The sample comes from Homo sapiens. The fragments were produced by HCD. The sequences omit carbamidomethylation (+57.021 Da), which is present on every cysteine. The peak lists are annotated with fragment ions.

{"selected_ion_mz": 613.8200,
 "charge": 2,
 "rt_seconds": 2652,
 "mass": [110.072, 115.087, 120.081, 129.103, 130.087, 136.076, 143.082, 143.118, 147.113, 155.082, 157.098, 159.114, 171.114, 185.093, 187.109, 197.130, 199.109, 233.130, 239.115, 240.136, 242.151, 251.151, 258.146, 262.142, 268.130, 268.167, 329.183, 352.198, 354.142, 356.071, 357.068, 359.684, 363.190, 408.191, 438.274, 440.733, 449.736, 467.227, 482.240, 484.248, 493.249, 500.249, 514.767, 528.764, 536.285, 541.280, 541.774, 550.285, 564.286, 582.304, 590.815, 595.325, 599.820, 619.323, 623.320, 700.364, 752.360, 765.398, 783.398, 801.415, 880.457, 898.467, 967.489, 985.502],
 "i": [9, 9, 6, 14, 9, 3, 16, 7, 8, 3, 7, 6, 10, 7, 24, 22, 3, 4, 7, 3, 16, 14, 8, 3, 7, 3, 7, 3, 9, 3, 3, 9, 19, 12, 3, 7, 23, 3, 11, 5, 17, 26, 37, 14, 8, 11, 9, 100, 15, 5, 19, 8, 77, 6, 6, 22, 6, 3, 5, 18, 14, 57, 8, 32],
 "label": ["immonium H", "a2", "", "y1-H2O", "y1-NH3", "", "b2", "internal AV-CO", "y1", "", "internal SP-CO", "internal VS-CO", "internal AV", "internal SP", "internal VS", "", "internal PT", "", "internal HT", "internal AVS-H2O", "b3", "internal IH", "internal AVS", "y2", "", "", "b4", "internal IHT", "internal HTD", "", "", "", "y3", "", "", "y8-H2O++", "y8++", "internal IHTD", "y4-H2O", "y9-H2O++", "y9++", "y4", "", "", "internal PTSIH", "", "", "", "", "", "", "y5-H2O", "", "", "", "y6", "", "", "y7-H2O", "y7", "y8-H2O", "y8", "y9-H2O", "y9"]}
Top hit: AAVSPTSIHTDK (prob. 90%)
Formula: C52H87N15O19; Mass error: -3.9 ppm; Share of listed intensity explained: 56%; Protein: Transcription factor SOX-5 (SOX5, P35711); Position in protein: 367-378; Observed mass: 1225.625 Da; Order not fixed by the main ion series: S7-I8